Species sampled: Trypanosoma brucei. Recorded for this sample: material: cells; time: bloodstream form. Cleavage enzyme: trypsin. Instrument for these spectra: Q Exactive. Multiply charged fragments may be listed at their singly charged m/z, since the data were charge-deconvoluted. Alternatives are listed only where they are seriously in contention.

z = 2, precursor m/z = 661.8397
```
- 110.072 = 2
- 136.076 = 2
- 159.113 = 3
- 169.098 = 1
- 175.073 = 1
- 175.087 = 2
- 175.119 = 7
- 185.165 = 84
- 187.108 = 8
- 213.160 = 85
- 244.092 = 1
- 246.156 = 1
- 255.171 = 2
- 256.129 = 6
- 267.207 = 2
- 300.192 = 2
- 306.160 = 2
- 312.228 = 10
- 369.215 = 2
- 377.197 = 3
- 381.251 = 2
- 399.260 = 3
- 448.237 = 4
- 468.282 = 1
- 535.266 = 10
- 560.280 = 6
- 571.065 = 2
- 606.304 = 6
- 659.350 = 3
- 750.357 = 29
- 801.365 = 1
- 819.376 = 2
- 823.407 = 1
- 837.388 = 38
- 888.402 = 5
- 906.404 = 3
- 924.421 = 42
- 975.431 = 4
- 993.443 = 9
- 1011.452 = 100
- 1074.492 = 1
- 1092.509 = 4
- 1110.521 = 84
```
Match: VIVSSSSGASAAMR
Match probability: 99%
Mods: none
Elemental formula: C53H95N17O20S
Theoretical neutral mass: 1321.6660 Da
Share of listed intensity explained: 93%
Backbone bonds with an ion: 11 of 13
Protein match: Acetyl-CoA carboxylase, putative (Tb08.10K10.720, Q57YR7)
Location: 1309-1322
Taxon: Trypanosoma brucei
Fragment ions: 159.113 is int. VS-CO, 169.098 is int. VS-H2O, 175.073 is int. SS, 175.119 is y1+, 185.165 is a2+, 187.108 is int. VS, 213.160 is b2+, 300.192 is int. IVS, 306.160 is y2+, 312.228 is b3+, 377.197 is y3+, 381.251 is b4-H2O+, 399.260 is b4+, 448.237 is y4+, 468.282 is b5-H2O+, 535.266 is y5+, 606.304 is y6+, 750.357 is y8+, 819.376 is y9-H2O+, 837.388 is y9+, 906.404 is y10-H2O+, 924.421 is y10+, 993.443 is y11-H2O+, 1011.452 is y11+, 1092.509 is y12-H2O+, 1110.521 is y12+